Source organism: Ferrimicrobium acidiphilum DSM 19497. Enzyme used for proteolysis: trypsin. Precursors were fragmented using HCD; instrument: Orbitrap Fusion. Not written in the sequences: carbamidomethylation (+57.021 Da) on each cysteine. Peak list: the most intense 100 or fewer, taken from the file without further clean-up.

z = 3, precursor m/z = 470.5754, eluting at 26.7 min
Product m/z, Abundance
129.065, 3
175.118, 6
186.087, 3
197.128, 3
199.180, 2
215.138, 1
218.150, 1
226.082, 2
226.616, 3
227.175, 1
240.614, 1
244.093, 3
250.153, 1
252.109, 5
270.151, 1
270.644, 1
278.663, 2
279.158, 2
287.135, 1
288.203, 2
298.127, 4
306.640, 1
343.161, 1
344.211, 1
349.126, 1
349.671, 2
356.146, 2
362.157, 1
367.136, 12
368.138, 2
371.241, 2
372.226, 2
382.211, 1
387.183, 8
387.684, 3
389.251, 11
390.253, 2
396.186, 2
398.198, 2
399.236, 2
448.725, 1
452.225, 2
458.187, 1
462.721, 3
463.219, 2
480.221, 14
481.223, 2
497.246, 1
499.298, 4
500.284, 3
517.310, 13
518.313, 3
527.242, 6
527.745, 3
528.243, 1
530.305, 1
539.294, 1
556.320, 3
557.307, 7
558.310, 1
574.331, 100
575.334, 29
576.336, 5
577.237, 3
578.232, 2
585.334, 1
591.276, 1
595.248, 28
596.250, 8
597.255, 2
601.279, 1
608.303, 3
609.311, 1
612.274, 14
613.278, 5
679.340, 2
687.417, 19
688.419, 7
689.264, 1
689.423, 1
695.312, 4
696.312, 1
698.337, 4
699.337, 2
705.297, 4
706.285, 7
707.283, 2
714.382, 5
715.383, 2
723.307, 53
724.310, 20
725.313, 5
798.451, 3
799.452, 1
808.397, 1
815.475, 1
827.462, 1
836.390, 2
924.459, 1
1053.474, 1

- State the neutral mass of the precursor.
  Multiplying (m/z − 1.00728) by 3 gives a neutral mass of 1408.704 Da.

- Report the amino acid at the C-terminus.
  R, that is, arginine.

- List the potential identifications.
  HNDLDQIGQTLR
Confidence: 99%
Alternative assignments: none

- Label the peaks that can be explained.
  175.118 = y1; 288.203 = y2; 389.251 = y3; 517.310 = y4; 574.331 = y5; 687.417 = y6; 344.211 = y6++; 815.475 = y7; 252.109 = b2; 367.136 = b3; 480.221 = b4; 240.614 = b4++; 595.248 = b5; 298.127 = b5++; 723.307 = b6; 362.157 = b6++; 836.390 = b7; 371.241 = y3-H2O; 372.226 = y3-NH3; 499.298 = y4-H2O; 500.284 = y4-NH3; 250.153 = y4-H2O++; 556.320 = y5-H2O; 557.307 = y5-NH3; 278.663 = y5-H2O++; 279.158 = y5-NH3++; 798.451 = y7-NH3; 399.236 = y7-H2O++; 349.126 = b3-H2O; 577.237 = b5-H2O; 705.297 = b6-H2O; 706.285 = b6-NH3; 452.225 = a4; 695.312 = a6; 808.397 = a7; 186.087 = int. GQ; 197.128 = int. TL-H2O; 215.138 = int. TL; 244.093 = int. DQ; 287.135 = int. GQT; 343.161 = int. NDL; 458.187 = int. NDLD; 368.138 = b3 M+1; 390.253 = y3 M+1; 481.223 = b4 M+1; 518.313 = y4 M+1; 558.310 = y5-NH3 M+1; 575.334 = y5 M+1; 576.336 = y5 M+2; 596.250 = b5 M+1; 597.255 = b5 M+2; 688.419 = y6 M+1; 689.423 = y6 M+2; 696.312 = a6 M+1; 707.283 = b6-NH3 M+1; 724.310 = b6 M+1; 725.313 = b6 M+2; 799.452 = y7-NH3 M+1

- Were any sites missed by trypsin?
  No, none.

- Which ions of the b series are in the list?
  b2, b3, b4, b5, b6 and b7.

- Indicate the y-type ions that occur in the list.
  y1, y2, y3, y4, y5, y6 and y7.